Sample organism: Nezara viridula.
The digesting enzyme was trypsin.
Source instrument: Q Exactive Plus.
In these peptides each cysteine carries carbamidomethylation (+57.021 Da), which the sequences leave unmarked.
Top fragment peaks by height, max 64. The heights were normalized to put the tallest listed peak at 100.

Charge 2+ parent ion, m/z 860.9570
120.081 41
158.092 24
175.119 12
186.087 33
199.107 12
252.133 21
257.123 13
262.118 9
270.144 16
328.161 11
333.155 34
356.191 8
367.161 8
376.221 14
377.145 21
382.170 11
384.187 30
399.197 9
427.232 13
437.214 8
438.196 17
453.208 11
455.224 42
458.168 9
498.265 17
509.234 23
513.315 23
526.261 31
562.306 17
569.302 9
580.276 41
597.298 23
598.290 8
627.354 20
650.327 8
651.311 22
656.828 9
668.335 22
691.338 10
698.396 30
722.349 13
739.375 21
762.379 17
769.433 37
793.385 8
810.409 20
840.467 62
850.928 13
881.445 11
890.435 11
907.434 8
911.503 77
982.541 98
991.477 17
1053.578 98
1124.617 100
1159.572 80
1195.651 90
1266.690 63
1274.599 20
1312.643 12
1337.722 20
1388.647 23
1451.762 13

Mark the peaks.
175.119: y1 +R | 513.315: y5 | 627.354: y6 +N | 698.396: y7 +A | 769.433: y8 +A | 840.467: y9 +A | 911.503: y10 +A | 982.541: y11 +A | 1053.578: y12 +A | 1124.617: y13 +A | 1195.651: y14 +A | 1266.690: y15 +A | 1337.722: y16 +A | 1451.762: y17 +N | 199.107: b2 +PT | 270.144: b3 +A | 384.187: b4 +N | 455.224: b5 +A | 526.261: b6 +A | 597.298: b7 +A | 668.335: b8 +A | 739.375: b9 +A | 810.409: b10 +A | 881.445: b11 +A | 158.092: y1-NH3 | 252.133: b3-H2O | 367.161: b4-NH3 | 437.214: b5-H2O | 438.196: b5-NH3 | 509.234: b6-NH3 | 580.276: b7-NH3 | 650.327: b8-H2O | 651.311: b8-NH3 | 722.349: b9-NH3 | 793.385: b10-NH3 | 356.191: a4 | 427.232: a5 | 498.265: a6 | 569.302: a7 | 186.087: int AN | 257.123: int ANA | 328.161: int ANAA

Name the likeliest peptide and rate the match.
#1 PTANAAAAAAAAAANPAVAR	99%

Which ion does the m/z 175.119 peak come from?
m/z 175.119 is labelled y1, which refers to the last residue (R), charge 1+.

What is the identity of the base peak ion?
The ion observed at m/z 1124.617 is y13. It represents the last 13 residues (AAAAAAANPAVAR), charge 1+.

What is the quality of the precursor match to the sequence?
The theoretical m/z is 860.9581, which gives an error of -1.3 ppm.

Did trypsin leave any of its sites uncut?
It has none.